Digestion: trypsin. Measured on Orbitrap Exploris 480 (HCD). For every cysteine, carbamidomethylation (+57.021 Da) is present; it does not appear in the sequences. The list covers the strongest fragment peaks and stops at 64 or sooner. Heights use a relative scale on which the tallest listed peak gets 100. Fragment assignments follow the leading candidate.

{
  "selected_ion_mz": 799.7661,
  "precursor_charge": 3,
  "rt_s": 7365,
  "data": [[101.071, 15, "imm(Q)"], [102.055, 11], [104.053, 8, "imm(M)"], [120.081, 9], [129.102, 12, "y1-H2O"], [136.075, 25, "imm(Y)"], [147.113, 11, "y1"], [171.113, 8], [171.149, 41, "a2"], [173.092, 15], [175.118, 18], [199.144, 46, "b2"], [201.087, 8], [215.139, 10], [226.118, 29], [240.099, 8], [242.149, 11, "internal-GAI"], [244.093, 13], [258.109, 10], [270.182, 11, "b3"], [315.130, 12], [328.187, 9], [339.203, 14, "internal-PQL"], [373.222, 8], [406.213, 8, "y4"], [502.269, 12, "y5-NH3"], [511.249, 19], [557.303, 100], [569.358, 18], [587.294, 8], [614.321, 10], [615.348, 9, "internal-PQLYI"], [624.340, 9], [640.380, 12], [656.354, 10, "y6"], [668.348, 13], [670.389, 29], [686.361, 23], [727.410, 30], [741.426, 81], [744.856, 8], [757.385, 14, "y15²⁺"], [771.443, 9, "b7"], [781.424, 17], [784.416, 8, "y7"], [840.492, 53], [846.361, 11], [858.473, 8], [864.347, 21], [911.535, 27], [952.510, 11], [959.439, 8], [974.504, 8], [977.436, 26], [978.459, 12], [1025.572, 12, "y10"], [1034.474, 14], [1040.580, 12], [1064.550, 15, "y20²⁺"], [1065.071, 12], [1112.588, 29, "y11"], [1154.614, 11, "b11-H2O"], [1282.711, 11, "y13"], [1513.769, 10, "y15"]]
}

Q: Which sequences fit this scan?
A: VVAPQLYIACGISGAIQHLAGMK - 99%
Probably mixed in: EQFGCEIIGPINEAVAIPGLDR (3+), giving 175.12 = y1; 258.11 = b2; 557.30 = y5; 670.39 = y6; 741.43 = y7; 840.49 = y8; 911.54 = y9; 977.44 = b8; 1040.58 = y10